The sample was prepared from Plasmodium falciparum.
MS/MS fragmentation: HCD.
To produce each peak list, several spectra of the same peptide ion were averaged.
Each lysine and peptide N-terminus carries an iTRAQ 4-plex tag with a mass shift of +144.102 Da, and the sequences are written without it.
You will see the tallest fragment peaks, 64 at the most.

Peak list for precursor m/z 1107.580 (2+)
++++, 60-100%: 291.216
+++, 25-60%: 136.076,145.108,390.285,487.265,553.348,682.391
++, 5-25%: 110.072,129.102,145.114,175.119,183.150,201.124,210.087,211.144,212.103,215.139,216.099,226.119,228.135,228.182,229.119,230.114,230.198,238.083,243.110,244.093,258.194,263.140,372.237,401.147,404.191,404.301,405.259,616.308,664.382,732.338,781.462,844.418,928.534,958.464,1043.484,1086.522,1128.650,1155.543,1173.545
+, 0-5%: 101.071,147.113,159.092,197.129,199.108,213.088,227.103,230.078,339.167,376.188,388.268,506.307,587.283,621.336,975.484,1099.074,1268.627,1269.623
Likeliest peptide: LNDEDINQSIFVEYVK
Certainty: 99%
Alternatives: none in contention
Chemical formula: C94[13C]6H156N22[15N]2O32
Monoisotopic mass: 2213.1459 Da
Explained intensity: 68%
Backbone bonds with an ion: 14 of 15
Labelled peaks: 291.216 [y(1)]; 487.265 [b(3)]; 553.348 [y(3)]; 145.108 [tag ion]; 136.076 [imm(Y)]; 390.285 [y(2)]; 682.391 [y(4)]; 844.418 [b(6)]; 928.534 [y(6)]; 616.308 [b(4)]; 958.464 [b(7)]; 781.462 [y(5)]; 258.194 [b(1)]; 1155.543 [b(9)-H2O]; 228.135 [int. IN]; 1128.650 [y(8)]; 1086.522 [b(8)]; 230.198 [a(1)]; 201.124 [int. SI]; 372.237 [b(2)]; 229.119 [int. DI]; 1173.545 [b(9)]; 263.140 [int. YV]; 243.110 [int. NQ]; 664.382 [y(4)-H2O]; 216.099 [int. QS]; 376.188 [int. FVE]; 101.071 [imm(Q)]; 1269.623 [b(10)-NH3]; 230.078 [int. ND]; 1268.627 [b(10)-H2O]; 1099.074 [precursor-NH3++]